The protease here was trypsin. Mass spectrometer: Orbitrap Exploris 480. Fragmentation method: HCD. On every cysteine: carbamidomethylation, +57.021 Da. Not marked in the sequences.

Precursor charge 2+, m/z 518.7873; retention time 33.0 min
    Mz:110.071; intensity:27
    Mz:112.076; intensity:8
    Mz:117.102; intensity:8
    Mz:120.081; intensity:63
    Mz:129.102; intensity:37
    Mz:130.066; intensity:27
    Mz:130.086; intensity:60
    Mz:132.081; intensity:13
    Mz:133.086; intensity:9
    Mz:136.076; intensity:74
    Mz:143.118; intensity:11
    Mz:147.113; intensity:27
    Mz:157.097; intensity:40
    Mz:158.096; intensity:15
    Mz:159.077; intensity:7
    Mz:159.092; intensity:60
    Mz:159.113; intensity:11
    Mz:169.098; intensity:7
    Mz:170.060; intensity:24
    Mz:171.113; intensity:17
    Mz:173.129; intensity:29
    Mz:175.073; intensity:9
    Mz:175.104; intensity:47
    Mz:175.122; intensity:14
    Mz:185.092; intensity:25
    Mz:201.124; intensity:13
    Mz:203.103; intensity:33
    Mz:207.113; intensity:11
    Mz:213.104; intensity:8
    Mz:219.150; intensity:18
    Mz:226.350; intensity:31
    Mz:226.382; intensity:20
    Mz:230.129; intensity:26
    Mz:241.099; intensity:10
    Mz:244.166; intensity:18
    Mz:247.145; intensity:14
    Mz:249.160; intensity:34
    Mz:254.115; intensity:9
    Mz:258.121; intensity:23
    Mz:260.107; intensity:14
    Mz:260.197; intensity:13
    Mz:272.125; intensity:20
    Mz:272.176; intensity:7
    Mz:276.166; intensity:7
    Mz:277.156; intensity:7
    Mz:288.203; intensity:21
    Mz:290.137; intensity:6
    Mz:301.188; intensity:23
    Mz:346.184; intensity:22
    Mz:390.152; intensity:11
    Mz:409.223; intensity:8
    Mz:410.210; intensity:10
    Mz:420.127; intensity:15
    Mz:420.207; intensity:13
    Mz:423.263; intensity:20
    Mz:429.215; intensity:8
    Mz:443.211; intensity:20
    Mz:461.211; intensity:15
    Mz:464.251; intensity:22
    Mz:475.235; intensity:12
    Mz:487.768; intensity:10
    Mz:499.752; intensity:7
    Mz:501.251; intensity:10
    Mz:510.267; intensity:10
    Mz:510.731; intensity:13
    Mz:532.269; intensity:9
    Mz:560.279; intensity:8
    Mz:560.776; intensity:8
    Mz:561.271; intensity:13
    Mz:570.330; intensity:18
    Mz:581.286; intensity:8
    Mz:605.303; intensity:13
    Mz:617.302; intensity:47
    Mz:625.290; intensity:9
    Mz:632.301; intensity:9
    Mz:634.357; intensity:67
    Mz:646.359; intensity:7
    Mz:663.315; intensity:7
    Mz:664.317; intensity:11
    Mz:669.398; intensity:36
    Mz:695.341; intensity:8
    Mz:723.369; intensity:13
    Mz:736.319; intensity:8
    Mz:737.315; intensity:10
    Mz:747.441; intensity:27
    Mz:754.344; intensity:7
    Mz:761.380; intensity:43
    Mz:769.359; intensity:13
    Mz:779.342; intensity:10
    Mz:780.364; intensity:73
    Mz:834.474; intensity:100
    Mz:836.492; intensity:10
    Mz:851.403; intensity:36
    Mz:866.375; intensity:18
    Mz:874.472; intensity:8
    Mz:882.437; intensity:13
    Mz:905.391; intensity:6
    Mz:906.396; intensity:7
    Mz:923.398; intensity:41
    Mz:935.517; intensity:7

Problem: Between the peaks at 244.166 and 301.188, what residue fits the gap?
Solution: With a residue mass of 57.021, glycine (G) matches the gap of 57.022.

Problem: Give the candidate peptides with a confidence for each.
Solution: TTSIGIYGPK
Probability correct: 0.99
Alternatives: n/a

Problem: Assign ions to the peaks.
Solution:
147.113,y1
244.166,y2
301.188,y3
464.251,y4
634.357,y6
747.441,y7
834.474,y8
935.517,y9
203.103,b2
290.137,b3
129.102,y1-H2O
130.086,y1-NH3
409.223,y8-NH3^2+
185.092,b2-H2O
272.125,b3-H2O
136.076,imm. Y

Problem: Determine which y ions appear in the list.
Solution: y1, y2, y3, y4, y6, y7, y8 and y9.

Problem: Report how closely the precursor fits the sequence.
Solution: That is an error of 0.0 ppm, since the calculated m/z is 518.7873.

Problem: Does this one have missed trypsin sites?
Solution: Zero missed sites.

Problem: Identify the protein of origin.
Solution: Metastasis-associated in colon cancer protein 1 (MACC1, Q6ZN28), residues 369 to 378.